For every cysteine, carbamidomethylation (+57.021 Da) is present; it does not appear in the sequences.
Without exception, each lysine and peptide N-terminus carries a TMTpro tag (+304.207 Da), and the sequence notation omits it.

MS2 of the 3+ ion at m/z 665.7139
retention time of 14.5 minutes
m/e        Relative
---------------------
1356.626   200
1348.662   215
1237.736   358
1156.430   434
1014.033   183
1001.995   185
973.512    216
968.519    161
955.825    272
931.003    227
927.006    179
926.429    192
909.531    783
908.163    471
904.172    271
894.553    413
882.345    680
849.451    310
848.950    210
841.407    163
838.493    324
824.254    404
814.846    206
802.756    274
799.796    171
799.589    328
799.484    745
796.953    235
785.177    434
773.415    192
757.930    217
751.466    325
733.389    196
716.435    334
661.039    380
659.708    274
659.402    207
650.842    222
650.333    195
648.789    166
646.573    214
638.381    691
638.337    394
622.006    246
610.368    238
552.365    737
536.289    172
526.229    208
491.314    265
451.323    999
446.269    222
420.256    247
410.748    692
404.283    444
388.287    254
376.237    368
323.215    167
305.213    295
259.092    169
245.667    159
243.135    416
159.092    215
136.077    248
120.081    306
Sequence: VSFLSALEEYTK
Reliability: very strong, 99%
Modified residues: only the fixed ones
Molecular formula: C80[13C]14H149N15[15N]4O27
Theoretical neutral mass: 1994.1221 Da
Precursor mass error: -1.1 ppm
Share of listed intensity explained: 29%
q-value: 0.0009
Protein's organism: Homo sapiens
Precursor neutral mass: 1994.120 Da
Fragment annotation:
* 451.323 = y(1)
* 909.531 = b(6)
* 552.365 = y(2)
* 638.381 = b(3)
* 404.283 = b(1)
* 751.466 = b(4)
* 838.493 = b(5)
* 120.081 = immonium F
* 305.213 = cleaved tag
* 659.708 = p-H2O³⁺
* 491.314 = b(2)
* 136.077 = immonium Y
* 973.512 = y(5)

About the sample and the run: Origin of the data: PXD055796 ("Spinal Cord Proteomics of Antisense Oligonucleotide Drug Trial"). Organism of origin: Homo sapiens. Conditions of this sample: run type: fraction series; material: spinal cord tissue; extract: high-pH reversed-phase peptide fraction; fraction: 24. Peptides were generated by digestion with trypsin. Spectra were recorded on Orbitrap Astral using HCD fragmentation.